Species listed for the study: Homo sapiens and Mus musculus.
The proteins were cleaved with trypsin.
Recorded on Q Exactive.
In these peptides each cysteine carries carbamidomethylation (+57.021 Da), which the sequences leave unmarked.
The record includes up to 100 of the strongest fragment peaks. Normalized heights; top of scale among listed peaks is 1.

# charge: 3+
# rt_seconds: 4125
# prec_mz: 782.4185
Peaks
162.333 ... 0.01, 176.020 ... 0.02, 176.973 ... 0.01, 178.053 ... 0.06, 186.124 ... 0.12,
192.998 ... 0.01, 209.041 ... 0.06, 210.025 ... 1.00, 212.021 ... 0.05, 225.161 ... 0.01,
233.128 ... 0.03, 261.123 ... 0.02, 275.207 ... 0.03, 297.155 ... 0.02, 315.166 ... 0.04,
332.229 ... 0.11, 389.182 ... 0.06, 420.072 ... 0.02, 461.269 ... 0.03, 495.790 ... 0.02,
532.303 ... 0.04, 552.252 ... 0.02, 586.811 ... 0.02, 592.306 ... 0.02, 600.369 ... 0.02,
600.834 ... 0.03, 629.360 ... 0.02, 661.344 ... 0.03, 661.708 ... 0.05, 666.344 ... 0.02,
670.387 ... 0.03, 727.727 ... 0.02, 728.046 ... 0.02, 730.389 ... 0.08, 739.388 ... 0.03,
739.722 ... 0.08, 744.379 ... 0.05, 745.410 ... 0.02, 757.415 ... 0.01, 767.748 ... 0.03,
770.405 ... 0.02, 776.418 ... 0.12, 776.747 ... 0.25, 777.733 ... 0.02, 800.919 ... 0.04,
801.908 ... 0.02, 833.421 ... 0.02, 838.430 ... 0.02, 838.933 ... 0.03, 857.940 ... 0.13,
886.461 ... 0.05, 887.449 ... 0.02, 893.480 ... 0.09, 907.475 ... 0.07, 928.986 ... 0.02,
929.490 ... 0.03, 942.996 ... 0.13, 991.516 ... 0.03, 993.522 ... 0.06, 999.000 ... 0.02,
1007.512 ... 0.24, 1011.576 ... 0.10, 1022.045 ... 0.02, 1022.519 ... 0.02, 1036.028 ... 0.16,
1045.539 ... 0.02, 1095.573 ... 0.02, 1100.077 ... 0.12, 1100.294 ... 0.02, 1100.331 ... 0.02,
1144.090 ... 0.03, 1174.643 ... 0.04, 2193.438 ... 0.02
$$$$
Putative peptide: RATVLESEGTRESAINVAEGKK
Certainty: 0.99
Modified residues: none
Chemical formula: C97H169N31O36
Calculated mass: 2344.2347 Da
Cleavages seen: 11 of 21
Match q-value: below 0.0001
Observed mass: 2344.234 Da
Ions assigned:
| m/z | ion |
|---|---|
| 275.207 | y2 |
| 332.229 | y3 |
| 461.269 | y4 |
| 532.303 | y5 |
| 745.410 | y7 |
| 730.389 | y14²⁺ |
| 838.430 | y16²⁺ |
| 670.387 | b6 |
| 757.415 | b7 |
| 886.461 | b8 |
| 744.379 | b14²⁺ |
| 800.919 | b15²⁺ |
| 857.940 | b16²⁺ |
| 907.475 | b17²⁺ |
| 942.996 | b18²⁺ |
| 1007.512 | b19²⁺ |
| 1036.028 | b20²⁺ |
| 1100.077 | b21²⁺ |
| 592.306 | b11-NH3²⁺ |
| 999.000 | b19-NH3²⁺ |
| 776.418 | parent-H2O³⁺ |
| 776.747 | parent-NH3³⁺ |
| 186.124 | internal GK |
| 297.155 | internal EGK-H2O |
| 315.166 | internal EGK |
| 838.933 | y16²⁺ M+1 |